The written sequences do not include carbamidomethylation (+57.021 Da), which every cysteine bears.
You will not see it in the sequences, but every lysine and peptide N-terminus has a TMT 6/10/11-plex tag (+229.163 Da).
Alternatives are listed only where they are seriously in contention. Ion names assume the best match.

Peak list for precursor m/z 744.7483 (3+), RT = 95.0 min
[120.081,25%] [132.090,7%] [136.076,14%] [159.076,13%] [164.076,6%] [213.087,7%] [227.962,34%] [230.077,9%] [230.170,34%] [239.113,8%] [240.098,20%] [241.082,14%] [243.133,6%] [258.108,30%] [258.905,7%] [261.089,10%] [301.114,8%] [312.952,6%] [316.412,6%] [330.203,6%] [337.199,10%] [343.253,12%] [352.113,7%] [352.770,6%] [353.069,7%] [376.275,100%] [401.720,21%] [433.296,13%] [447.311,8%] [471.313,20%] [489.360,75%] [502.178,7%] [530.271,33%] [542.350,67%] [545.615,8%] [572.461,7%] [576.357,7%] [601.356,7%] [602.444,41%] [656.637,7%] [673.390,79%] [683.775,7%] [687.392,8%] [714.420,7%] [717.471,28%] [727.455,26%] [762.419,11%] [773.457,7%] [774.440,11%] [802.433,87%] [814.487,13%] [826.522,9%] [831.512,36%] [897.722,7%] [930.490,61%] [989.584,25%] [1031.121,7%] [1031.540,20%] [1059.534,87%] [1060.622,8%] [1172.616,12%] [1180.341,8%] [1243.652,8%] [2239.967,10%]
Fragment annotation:
internal AS 159.076
internal ND 230.077
intact tag 230.170
internal EQ-H2O 240.098
internal EL 243.133
internal EQ 258.108
internal ME 261.089
internal AND 301.114
b1 343.253
y1 376.275
b2 471.313
y2 489.360
b3 542.350
y3 602.444
b4 673.390
y4 717.471
a5 774.440
b5 802.433
y5-NH3 814.487
y5 831.512
b6 930.490
y7 989.584
a7 1031.540
b7 1059.534
y8 1060.622
b8 1172.616
b9 1243.652
Matches:
1. IQAMEQELASANDLLK: almost certain
Calculated monoisotopic mass: 2231.2237 Da
Matched intensity: 70%
Cleavages seen: 14 of 15
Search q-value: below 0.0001

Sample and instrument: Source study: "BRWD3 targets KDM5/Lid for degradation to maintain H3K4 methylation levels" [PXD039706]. Taxon: Drosophila melanogaster. The sample: material: embryos; time: 18-24 h after egg laying; extract: anti-HA immunoprecipitation; mixed conditions: BRWD3-HA IP and Oregon-R control IP, 3 replicates each. Digest: trypsin. Instrument: Orbitrap Fusion (fragmentation by HCD).